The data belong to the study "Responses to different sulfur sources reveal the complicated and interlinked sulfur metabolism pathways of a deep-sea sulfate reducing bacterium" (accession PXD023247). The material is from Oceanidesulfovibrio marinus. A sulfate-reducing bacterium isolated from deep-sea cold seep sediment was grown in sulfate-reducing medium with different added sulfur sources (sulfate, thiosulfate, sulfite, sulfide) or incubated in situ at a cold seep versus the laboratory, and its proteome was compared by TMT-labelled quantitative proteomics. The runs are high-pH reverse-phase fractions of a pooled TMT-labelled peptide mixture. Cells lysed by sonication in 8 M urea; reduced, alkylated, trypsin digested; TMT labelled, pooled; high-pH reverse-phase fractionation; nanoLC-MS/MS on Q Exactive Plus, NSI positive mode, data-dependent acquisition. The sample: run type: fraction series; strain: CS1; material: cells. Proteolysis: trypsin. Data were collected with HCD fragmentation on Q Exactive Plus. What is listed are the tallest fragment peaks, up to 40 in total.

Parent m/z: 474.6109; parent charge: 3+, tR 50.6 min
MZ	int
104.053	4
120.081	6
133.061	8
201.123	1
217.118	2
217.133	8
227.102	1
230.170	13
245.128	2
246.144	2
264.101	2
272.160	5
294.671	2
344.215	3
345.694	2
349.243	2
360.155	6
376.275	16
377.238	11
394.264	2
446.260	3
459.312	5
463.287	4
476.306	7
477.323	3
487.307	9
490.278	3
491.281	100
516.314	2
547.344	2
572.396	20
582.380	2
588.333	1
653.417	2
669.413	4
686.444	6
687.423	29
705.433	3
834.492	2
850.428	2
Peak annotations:
y1 +K(tmt)	376.28
y2 +T(-h2o)	459.31
y3 +L	572.40
y4 +D	687.42
y4^2+	344.22
y5 +F	834.49
b1 +(tmt)-F	377.24
b2 +N	491.28
b3 +P	588.33
b5 +FD	850.43
y4-18	669.41
a1	349.24
a2	463.29
int. PF-28	217.13
int. PF	245.13
int. PFD	360.16
immonium F	120.08
cleaved tag	230.17
Peptide call: (tmt)-FNPFDLT(-h2o)K(tmt)
How sure: high, 85%
Could also be: none found
Chemical formula: C63[13C]8H106N12[15N]2O16
Intensity explained: 76%
Cleavages seen: 7 of 7